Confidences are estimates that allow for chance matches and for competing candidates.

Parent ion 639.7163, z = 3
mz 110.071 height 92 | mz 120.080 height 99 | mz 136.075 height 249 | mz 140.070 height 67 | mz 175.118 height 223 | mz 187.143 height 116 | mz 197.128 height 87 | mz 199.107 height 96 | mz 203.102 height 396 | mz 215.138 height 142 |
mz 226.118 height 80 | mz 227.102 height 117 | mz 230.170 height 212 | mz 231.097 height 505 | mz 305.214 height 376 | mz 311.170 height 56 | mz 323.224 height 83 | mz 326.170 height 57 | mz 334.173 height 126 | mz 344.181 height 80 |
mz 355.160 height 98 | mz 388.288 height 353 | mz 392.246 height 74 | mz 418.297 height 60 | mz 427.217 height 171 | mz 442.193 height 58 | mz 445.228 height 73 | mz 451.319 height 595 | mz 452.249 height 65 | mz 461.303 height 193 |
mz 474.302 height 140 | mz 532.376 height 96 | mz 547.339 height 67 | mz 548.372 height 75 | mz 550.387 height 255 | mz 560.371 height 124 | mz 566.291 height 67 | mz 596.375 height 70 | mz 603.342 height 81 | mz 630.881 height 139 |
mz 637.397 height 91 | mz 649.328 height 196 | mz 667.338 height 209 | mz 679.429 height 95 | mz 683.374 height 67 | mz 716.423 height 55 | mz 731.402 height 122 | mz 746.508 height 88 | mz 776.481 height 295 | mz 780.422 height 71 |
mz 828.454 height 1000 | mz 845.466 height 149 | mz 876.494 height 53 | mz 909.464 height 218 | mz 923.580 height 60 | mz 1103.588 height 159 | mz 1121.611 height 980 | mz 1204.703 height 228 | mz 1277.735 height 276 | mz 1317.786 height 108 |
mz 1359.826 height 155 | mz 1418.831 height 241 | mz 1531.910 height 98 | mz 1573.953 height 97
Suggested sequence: TEITIVK[TMTpro]PQESVLR
Conf.: confident, 99%
Formula: C79[13C]7H150N20[15N]2O26 | Explained intensity: 34% | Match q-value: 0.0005 | Protein match: Septin-9 (Septin9, Q80UG5) | Position in protein: 151-164 | Organism: Mus musculus | Neutral mass: 1916.127 Da | Stretches of unproven order: T1-E2, S11-L13
Marked peaks:
175.12 y1
203.10 a2
231.10 b2
305.21 whole tag
326.17 b3-H2O
344.18 b3
355.16 int. PQE
427.22 b4-H2O
442.19 int. PQES
445.23 b4
474.30 y4
603.34 y5
630.88 y8(2+)
731.40 y6
746.51 int. TIVK[TMTpro]
828.45 y7
1359.83 y9
1573.95 y11

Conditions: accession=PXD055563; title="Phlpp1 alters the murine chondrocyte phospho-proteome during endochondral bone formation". Sample source (organism): Mus musculus. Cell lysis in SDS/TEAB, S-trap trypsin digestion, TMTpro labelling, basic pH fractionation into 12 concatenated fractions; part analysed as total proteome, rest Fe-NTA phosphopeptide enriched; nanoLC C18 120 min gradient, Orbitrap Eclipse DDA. Sample details: material: chondrocytes; extract: total protein (unenriched); fraction: 12. Protease for the digest: trypsin.